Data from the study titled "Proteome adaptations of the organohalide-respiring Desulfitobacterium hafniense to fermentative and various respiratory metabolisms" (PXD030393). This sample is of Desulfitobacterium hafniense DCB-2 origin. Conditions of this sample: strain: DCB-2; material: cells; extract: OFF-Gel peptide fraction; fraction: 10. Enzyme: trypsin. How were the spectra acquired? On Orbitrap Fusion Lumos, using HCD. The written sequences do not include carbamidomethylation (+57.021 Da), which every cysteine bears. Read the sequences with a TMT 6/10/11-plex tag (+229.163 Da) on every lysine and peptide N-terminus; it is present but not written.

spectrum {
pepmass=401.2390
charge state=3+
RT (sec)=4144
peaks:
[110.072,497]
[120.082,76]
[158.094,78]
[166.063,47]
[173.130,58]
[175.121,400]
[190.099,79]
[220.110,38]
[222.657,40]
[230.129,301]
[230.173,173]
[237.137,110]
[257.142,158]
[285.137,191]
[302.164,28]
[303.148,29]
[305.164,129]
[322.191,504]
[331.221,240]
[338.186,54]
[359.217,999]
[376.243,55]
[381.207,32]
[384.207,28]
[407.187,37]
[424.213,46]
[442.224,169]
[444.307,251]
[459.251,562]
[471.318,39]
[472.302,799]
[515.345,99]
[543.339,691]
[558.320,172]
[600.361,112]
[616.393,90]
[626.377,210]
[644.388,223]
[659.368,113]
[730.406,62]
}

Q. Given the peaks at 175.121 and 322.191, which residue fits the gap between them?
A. The gap equals 147.070 and corresponds to phenylalanine (F), which has a residue mass of 147.068.

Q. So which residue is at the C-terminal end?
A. Arginine [R].

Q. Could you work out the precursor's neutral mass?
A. 1200.695 Da, calculated as (m/z − 1.00728) × 3.

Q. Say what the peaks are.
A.
110.07	immonium H
120.08	immonium F
158.09	y1-NH3
175.12	y1
230.13	y3 2+
230.17	whole tag
237.14	internal VH
257.14	internal HF-CO
285.14	internal HF
305.16	y2-NH3
322.19	y2
331.22	a1
338.19	internal TVH
359.22	b1
384.21	internal VHF
442.22	y3-NH3
444.31	a2
459.25	y3
472.30	b2
515.35	a3
543.34	b3
558.32	y4
616.39	a4
626.38	b4-H2O
644.39	b4
659.37	y5
730.41	y6

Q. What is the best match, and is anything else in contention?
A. EIATVHFR (99%)

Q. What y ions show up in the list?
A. y1, y2, y3, y4, y5 and y6.

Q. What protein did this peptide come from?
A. Cell divisionFtsK/SpoIIIE (Dhaf_3131, B8G093), residues 405 to 412.

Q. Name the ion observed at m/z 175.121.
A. What appears at m/z 175.121 is y1, namely the last residue (R), charge 1+.